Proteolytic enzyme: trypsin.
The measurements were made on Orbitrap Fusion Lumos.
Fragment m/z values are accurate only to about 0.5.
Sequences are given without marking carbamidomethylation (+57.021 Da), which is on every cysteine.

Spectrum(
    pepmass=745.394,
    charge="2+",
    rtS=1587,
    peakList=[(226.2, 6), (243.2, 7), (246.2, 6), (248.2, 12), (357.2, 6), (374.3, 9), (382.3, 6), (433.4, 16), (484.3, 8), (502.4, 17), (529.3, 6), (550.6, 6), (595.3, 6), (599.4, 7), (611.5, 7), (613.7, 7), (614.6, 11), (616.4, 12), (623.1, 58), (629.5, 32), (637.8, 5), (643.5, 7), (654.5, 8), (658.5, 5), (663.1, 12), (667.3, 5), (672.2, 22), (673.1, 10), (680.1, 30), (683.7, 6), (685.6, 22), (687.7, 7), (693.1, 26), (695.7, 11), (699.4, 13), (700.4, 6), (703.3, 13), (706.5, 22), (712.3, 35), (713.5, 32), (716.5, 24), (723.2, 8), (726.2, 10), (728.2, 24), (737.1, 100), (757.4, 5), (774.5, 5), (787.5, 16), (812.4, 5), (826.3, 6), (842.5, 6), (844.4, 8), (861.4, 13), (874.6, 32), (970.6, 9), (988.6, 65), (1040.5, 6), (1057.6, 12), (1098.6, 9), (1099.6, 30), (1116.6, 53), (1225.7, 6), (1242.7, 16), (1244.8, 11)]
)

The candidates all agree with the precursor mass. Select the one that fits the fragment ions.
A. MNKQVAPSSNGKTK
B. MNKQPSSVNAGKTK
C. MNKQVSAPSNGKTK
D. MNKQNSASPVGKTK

Candidate D. Matched b and y ions per candidate: 14 for A, 15 for B, 14 for C and 22 for D.

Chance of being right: 99%
Identified fragments:
  246.2 b2
  248.2 y2
  357.2 b3-NH3
  374.3 b3
  433.4 y4
  484.3 b4-H2O
  502.4 b4
  529.3 b10^2
  599.4 b5-NH3
  611.5 y6-H2O
  616.4 b5
  623.1 y12^2
  629.5 y6
  680.1 y13^2
  699.4 y7-NH3
  700.4 y7-NH3 M+1
  703.3 b6
  716.5 y7
  757.4 b7-NH3
  774.5 b7
  787.5 y8
  844.4 b8-NH3
  861.4 b8
  874.6 y9
  970.6 y10-H2O
  988.6 y10
  1040.5 b10-NH3
  1057.6 b10
  1098.6 y11-H2O
  1099.6 y11-NH3
  1116.6 y11
  1225.7 b12-NH3
  1242.7 b12
  1244.8 y12